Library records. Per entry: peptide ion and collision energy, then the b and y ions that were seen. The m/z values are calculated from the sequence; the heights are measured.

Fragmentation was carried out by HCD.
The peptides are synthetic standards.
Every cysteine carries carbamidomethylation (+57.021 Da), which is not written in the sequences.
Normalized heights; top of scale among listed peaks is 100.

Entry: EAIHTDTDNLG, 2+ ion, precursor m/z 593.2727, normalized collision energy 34
mass=997.422;height=100 = b9
mass=883.379;height=54 = b8
mass=768.352;height=8 = b7
mass=667.305;height=13 = b6
mass=555.757;height=3 = b10²⁺
mass=552.278;height=15 = b5
mass=499.215;height=2 = b9²⁺
mass=451.230;height=28 = b4
mass=303.166;height=1 = y3
mass=201.087;height=8 = b2
mass=189.123;height=27 = y2

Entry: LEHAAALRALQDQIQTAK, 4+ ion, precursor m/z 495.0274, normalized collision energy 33
mass=1289.696;height=8 = b12
mass=933.526;height=18 = b9
mass=862.489;height=3 = b8
mass=803.426;height=17 = y7
mass=799.455;height=10 = y15²⁺
mass=763.936;height=8 = y14²⁺
mass=728.418;height=8 = y13²⁺
mass=709.381;height=31 = b13²⁺
mass=706.388;height=3 = b7
mass=688.399;height=11 = y6
mass=645.352;height=79 = b12²⁺
mass=636.357;height=10 = y11²⁺
mass=593.304;height=26 = b6
mass=587.838;height=51 = b11²⁺
mass=578.992;height=3 = y16³⁺
mass=560.340;height=92 = y5
mass=533.306;height=22 = y15³⁺
mass=523.809;height=71 = b10²⁺
mass=522.267;height=29 = b5
mass=467.267;height=100 = b9²⁺
mass=451.230;height=33 = b4
mass=447.256;height=95 = y4
mass=431.748;height=27 = b8²⁺
mass=430.570;height=2 = b12³⁺
mass=392.228;height=2 = b11³⁺
mass=380.193;height=83 = b3
mass=349.542;height=3 = b10³⁺
mass=319.198;height=75 = y3
mass=311.847;height=3 = b9³⁺
mass=280.674;height=4 = y5²⁺
mass=261.637;height=2 = b5²⁺
mass=243.134;height=14 = b2
mass=218.150;height=39 = y2
mass=147.113;height=53 = y1

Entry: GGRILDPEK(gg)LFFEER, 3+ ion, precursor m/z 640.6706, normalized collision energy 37
mass=1211.605;height=5 = y8
mass=1082.563;height=9 = y7
mass=1080.580;height=2 = b9
mass=840.425;height=41 = y6
mass=838.442;height=18 = b8
mass=727.341;height=52 = y5
mass=709.399;height=3 = b7
mass=654.833;height=2 = y9²⁺
mass=612.346;height=100 = b6
mass=580.273;height=22 = y4
mass=540.793;height=2 = b9²⁺
mass=497.319;height=8 = b5
mass=433.204;height=7 = y3
mass=384.235;height=3 = b4
mass=355.203;height=3 = b7²⁺
mass=304.162;height=16 = y2
mass=271.151;height=6 = b3
mass=175.119;height=16 = y1

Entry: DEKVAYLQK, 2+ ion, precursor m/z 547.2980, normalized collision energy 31
mass=947.483;height=8 = b8
mass=849.519;height=27 = y7
mass=819.425;height=17 = b7
mass=721.424;height=100 = y6
mass=706.341;height=18 = b6
mass=622.356;height=96 = y5
mass=551.319;height=31 = y4
mass=543.277;height=22 = b5
mass=489.785;height=47 = y8²⁺
mass=472.240;height=38 = b4
mass=425.263;height=79 = y7²⁺
mass=388.255;height=24 = y3
mass=373.172;height=18 = b3
mass=361.216;height=4 = y6²⁺
mass=275.171;height=23 = y2
mass=245.077;height=21 = b2
mass=147.113;height=66 = y1

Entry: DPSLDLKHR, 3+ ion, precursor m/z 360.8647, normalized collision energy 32
mass=868.500;height=7 = y7
mass=781.468;height=4 = y6
mass=668.384;height=44 = y5
mass=553.357;height=31 = y4
mass=528.230;height=1 = b5
mass=483.280;height=6 = y8²⁺
mass=440.273;height=58 = y3
mass=434.754;height=25 = y7²⁺
mass=413.203;height=19 = b4
mass=391.238;height=11 = y6²⁺
mass=334.696;height=26 = y5²⁺
mass=312.178;height=100 = y2
mass=300.119;height=5 = b3
mass=277.182;height=57 = y4²⁺
mass=220.640;height=9 = y3²⁺
mass=213.087;height=8 = b2
mass=175.119;height=68 = y1
mass=156.593;height=8 = y2²⁺

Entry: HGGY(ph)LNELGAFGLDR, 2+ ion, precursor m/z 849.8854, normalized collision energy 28
mass=1561.705;height=67 = y14
mass=1524.652;height=23 = b14
mass=1504.683;height=81 = y13
mass=1447.662;height=9 = y12
mass=1409.625;height=11 = b13
mass=1296.541;height=5 = b12
mass=1239.519;height=17 = b11
mass=1204.632;height=30 = y11
mass=1092.451;height=27 = b10
mass=1091.548;height=49 = y10
mass=1021.414;height=11 = b9
mass=977.505;height=24 = y9
mass=964.392;height=37 = b8
mass=851.308;height=36 = b7
mass=848.462;height=61 = y8
mass=781.356;height=14 = y14²⁺
mass=735.378;height=76 = y7
mass=722.266;height=15 = b6
mass=678.357;height=20 = y6
mass=608.223;height=20 = b5
mass=607.320;height=33 = y5
mass=495.139;height=31 = b4
mass=460.251;height=36 = y4
mass=290.146;height=5 = y2
mass=252.109;height=10 = b3
mass=195.088;height=100 = b2
mass=175.119;height=52 = y1

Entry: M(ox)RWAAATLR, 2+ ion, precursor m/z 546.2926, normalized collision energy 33
mass=788.441;height=80 = y7
mass=602.362;height=60 = y6
mass=531.325;height=40 = y5
mass=175.119;height=100 = y1

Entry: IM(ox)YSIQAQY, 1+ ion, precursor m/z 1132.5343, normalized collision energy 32
mass=823.402;height=12 = b7
mass=752.365;height=8 = b6
mass=624.306;height=12 = b5
mass=511.222;height=50 = b4
mass=509.235;height=7 = y4
mass=424.190;height=49 = b3
mass=381.177;height=4 = y3
mass=310.140;height=18 = y2
mass=261.127;height=100 = b2

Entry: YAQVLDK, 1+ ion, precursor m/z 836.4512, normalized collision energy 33
mass=690.346;height=3 = b6
mass=673.388;height=6 = y6
mass=602.351;height=7 = y5
mass=575.319;height=6 = b5
mass=474.292;height=24 = y4
mass=462.235;height=30 = b4
mass=375.224;height=34 = y3
mass=363.166;height=100 = b3
mass=262.140;height=21 = y2
mass=235.108;height=15 = b2
mass=147.113;height=9 = y1

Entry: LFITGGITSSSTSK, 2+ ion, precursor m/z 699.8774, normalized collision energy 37
mass=1285.663;height=1 = y13
mass=1138.595;height=17 = y12
mass=1025.511;height=50 = y11
mass=924.463;height=40 = y10
mass=867.442;height=14 = y9
mass=810.420;height=6 = y8
mass=697.336;height=40 = y7
mass=596.289;height=26 = y6
mass=589.334;height=1 = b6
mass=509.257;height=20 = y5
mass=475.292;height=3 = b4
mass=422.225;height=18 = y4
mass=374.244;height=4 = b3
mass=335.193;height=12 = y3
mass=261.160;height=100 = b2
mass=234.145;height=9 = y2
mass=147.113;height=5 = y1

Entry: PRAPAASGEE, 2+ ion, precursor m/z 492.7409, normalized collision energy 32
mass=837.421;height=80 = b9
mass=708.379;height=100 = b8
mass=651.357;height=49 = b7
mass=564.325;height=63 = b6
mass=493.288;height=19 = b5
mass=421.157;height=8 = y4
mass=419.214;height=11 = b9²⁺
mass=354.693;height=12 = b8²⁺
mass=334.124;height=9 = y3
mass=325.198;height=10 = b3
mass=254.161;height=18 = b2
mass=148.060;height=78 = y1

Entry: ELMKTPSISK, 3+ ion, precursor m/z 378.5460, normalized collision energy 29
mass=760.456;height=12 = y7
mass=632.361;height=39 = y6
mass=531.314;height=79 = y5
mass=446.252;height=7 = y8²⁺
mass=434.261;height=56 = y4
mass=380.732;height=13 = y7²⁺
mass=347.229;height=32 = y3
mass=316.684;height=2 = y6²⁺
mass=266.160;height=32 = y5²⁺
mass=243.134;height=8 = b2
mass=234.145;height=100 = y2
mass=217.634;height=1 = y4²⁺
mass=147.113;height=41 = y1

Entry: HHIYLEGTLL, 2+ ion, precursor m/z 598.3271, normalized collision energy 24
mass=1064.552;height=21 = b9
mass=951.468;height=100 = b8
mass=850.421;height=17 = b7
mass=793.399;height=29 = b6
mass=664.357;height=23 = b5
mass=645.382;height=3 = y6
mass=551.273;height=8 = b4
mass=532.780;height=22 = b9²⁺
mass=532.298;height=5 = y5
mass=476.238;height=54 = b8²⁺
mass=425.714;height=12 = b7²⁺
mass=403.255;height=3 = y4
mass=397.203;height=10 = b6²⁺
mass=388.209;height=8 = b3
mass=346.234;height=2 = y3
mass=275.125;height=7 = b2
mass=245.186;height=47 = y2
mass=132.102;height=14 = y1